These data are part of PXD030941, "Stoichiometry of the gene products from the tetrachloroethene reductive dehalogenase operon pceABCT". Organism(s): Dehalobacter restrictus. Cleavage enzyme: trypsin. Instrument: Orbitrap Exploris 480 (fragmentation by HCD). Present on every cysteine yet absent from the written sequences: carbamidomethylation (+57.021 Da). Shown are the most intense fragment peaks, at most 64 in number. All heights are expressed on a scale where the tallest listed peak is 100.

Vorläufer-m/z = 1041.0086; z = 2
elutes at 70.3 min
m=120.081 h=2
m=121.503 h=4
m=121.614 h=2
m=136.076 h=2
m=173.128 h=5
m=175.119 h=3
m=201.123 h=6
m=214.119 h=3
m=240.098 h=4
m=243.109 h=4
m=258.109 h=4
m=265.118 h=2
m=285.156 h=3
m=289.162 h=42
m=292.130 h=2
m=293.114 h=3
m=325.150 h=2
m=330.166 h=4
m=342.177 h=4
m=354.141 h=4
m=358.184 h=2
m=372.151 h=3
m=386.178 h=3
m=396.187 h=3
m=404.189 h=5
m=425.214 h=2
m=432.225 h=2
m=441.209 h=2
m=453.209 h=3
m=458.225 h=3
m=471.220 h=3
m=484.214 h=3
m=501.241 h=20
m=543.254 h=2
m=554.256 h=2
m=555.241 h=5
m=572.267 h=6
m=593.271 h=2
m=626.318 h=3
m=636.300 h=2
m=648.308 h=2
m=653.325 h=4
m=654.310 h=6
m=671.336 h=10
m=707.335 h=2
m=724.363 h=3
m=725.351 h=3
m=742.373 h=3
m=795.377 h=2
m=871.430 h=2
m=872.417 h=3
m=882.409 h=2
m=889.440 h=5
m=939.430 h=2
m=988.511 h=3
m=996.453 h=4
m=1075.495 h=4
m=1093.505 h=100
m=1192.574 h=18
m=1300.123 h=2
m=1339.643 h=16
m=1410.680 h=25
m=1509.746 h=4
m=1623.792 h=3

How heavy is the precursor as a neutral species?
That works out to 2080.003 Da: (m/z − 1.00728) × 2.

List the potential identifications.
1) SLEQNVAFVPGGSFFPN(+0.98)GGR (prob. 0.99)

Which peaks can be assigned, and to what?
120.081 Imm-F; 173.128 a2; 175.119 y1; 201.123 b2; 214.119 NV internal; 240.098 EQ-H2O internal; 243.109 QN internal; 258.109 EQ internal; 285.156 NVA internal; 289.162 y3; 292.130 GSF internal; 330.166 b3; 342.177 QNV internal; 354.141 EQN-H2O internal; 372.151 EQN internal; 386.178 y4-H2O; 404.189 y4; 432.225 NVAF internal; 458.225 b4; 471.220 EQNV internal; 484.214 y5-NH3; 501.241 y5; 554.256 b5-H2O; 555.241 b5-NH3; 572.267 b5; 593.271 PGGSFF internal; 648.308 y6; 653.325 b6-H2O; 654.310 b6-NH3; 671.336 b6; 724.363 b7-H2O; 725.351 b7-NH3; 742.373 b7; 795.377 y7; 871.430 b8-H2O; 872.417 b8-NH3; 882.409 y8; 889.440 b8; 939.430 y9; 988.511 b9; 996.453 y10; 1075.495 y11-H2O; 1093.505 y11; 1192.574 y12; 1339.643 y13; 1410.680 y14; 1509.746 y15; 1623.792 y16

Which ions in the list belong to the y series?
y1, y3, y4, y5, y6, y7, y8, y9, y10, y11, y12, y13, y14, y15 and y16.

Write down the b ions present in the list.
b2, b3, b4, b5, b6, b7, b8 and b9.

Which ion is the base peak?
Ion: y11. m/z: 1093.505. Corresponds to the last 11 residues (PGGSFFPNGGR), charge 1+.

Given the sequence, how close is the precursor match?
Since the calculated m/z is 1041.0080, the error works out to +0.6 ppm.